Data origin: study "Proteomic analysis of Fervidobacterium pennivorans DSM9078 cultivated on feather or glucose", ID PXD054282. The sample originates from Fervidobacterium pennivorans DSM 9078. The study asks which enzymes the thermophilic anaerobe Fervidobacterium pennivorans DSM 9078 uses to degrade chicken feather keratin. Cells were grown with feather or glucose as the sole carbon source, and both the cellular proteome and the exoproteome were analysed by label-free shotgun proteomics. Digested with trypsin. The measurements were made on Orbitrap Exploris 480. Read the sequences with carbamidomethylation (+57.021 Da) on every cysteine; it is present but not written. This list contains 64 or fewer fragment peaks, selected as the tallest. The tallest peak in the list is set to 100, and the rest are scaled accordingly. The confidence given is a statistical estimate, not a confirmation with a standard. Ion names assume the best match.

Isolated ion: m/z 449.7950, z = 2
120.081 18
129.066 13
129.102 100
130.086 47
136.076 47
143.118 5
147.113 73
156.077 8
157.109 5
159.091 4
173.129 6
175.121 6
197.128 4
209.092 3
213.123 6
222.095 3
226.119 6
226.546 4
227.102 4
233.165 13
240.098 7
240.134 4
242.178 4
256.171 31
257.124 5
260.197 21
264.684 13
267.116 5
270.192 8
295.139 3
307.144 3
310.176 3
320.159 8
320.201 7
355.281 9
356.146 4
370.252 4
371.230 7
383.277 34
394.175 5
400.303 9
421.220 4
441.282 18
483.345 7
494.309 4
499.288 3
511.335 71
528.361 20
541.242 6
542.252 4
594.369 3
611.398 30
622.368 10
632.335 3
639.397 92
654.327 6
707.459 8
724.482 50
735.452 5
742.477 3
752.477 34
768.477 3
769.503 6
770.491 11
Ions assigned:
147.113 y1 +K
260.197 y2 +L
742.477 y6
270.192 b2 +RL
383.277 b3 +I
511.335 b4 +Q
256.171 b4(2+)
639.397 b5 +Q
320.201 b5(2+)
752.477 b6 +L
129.102 y1-18
130.086 y1-17
371.230 y3-17
499.288 y4-17
494.309 b4-17
622.368 b5-17
735.452 b6-17
355.281 a3
611.398 a5
724.482 a6
441.282 precursor-17(2+)
257.124 QQ internal
First choice: RLIQQLK
Certainty: confident
Calculated mass: 897.5760 Da
Precursor mass error: -0.6 ppm
Protein match: Electron transfer flavoprotein, alpha subunit (Ferpe_1162, H9UCL8)
Position in protein: 317-323
Precursor neutral mass: 897.575 Da
Order taken from the database: none